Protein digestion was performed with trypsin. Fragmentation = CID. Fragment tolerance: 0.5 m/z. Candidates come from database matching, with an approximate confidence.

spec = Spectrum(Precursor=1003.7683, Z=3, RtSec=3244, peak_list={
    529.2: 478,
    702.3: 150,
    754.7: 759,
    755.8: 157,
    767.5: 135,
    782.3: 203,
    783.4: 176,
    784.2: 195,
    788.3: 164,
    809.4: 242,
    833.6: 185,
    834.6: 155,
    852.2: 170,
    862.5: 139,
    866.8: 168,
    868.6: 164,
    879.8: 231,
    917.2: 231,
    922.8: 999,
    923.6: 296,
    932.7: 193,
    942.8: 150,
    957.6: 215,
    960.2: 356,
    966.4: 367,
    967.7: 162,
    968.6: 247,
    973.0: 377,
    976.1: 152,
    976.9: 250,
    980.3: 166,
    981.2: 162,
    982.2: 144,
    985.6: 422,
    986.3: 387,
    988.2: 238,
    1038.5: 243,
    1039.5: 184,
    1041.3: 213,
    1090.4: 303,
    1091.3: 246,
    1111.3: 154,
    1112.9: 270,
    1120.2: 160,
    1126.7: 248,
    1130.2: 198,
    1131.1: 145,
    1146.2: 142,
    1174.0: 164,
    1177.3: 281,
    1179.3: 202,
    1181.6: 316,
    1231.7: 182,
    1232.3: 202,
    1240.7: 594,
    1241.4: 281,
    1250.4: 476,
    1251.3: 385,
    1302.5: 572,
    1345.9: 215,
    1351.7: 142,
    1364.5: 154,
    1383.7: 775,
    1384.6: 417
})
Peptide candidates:
1. LEYGGQTWHEHC[Carbamidomethyl]FLC[Carbamidomethyl]SGC[Carbamidomethyl]EQPLGSR isolated at M+1 (favoured)
Measured neutral mass: 3008.283 Da (M+1 peak)
Matched peaks: y5 (529.2); y22(3+) (868.6); b14(2+) (879.8); y23(3+) (922.8); b15(2+) (960.2); y10 (1090.4); y10 isotope (1091.3); b20(2+) (1240.7); y11 (1250.4); y11 isotope (1251.3); y22(2+) (1302.5); y23(2+) (1383.7)